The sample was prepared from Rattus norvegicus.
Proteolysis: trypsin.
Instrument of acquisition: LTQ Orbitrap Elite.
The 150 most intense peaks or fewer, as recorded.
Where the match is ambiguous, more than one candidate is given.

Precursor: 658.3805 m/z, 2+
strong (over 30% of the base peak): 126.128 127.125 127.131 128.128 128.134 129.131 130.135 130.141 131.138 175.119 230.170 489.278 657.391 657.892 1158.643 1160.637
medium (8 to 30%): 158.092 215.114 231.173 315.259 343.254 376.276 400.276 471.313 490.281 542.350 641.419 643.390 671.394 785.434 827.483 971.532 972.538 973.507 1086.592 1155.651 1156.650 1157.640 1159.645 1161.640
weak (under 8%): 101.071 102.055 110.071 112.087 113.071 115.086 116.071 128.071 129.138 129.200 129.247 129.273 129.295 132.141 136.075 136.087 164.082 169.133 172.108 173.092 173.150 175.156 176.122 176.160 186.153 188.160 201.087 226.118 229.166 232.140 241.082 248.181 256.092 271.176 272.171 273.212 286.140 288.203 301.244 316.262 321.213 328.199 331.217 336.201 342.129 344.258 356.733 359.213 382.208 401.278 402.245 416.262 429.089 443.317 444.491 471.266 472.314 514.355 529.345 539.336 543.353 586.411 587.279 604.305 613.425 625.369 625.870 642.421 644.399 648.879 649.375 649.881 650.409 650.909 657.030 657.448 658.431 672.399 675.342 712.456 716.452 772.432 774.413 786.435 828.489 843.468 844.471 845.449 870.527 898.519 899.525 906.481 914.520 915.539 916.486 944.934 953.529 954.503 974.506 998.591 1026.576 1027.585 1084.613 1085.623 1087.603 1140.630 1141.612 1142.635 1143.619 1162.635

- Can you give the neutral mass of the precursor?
  Applying (m/z − 1.00728) × 2 yields 1314.746 Da.

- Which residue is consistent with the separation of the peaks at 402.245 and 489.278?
  A residue mass of 87.032, that of serine (S), matches the observed gap of 87.033.

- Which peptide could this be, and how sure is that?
  (+229.16)-LGAAVADSGIGR (almost certain, 99%)

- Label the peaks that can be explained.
  * 112.087 = Imm-R-NH3
* 126.128 = reporter
* 127.125 = reporter
* 127.131 = reporter
* 128.128 = reporter
* 128.134 = reporter
* 129.131 = reporter
* 129.138 = reporter
* 130.135 = reporter
* 130.141 = reporter
* 131.138 = reporter
* 132.141 = reporter isotope
* 158.092 = y1-NH3
* 175.119 = y1
* 176.122 = y1 isotope
* 215.114 = y2-NH3
* 230.170 = intact tag
* 231.173 = intact tag isotope
* 232.140 = y2
* 286.140 = VAD internal
* 315.259 = a1
* 316.262 = a1 isotope
* 328.199 = y3-NH3
* 343.254 = b1
* 344.258 = b1 isotope
* 400.276 = b2
* 401.278 = b2 isotope
* 402.245 = y4
* 443.317 = a3
* 471.266 = y5-H2O
* 471.313 = b3
* 472.314 = b3 isotope
* 489.278 = y5
* 490.281 = y5 isotope
* 514.355 = a4
* 542.350 = b4
* 543.353 = b4 isotope
* 587.279 = y6-NH3
* 604.305 = y6
* 613.425 = a5
* 641.419 = b5
* 642.421 = b5 isotope
* 649.375 = precursor-H2O++
* 649.881 = precursor-H2O++ isotope
* 675.342 = y7
* 712.456 = b6
* 774.413 = y8
* 827.483 = b7
* 828.489 = b7 isotope
* 845.449 = y9
* 914.520 = b8
* 916.486 = y10
* 953.529 = b9-H2O
* 971.532 = b9
* 972.538 = b9 isotope
* 973.507 = y11
* 974.506 = y11 isotope
* 1084.613 = b10
* 1085.623 = b10 isotope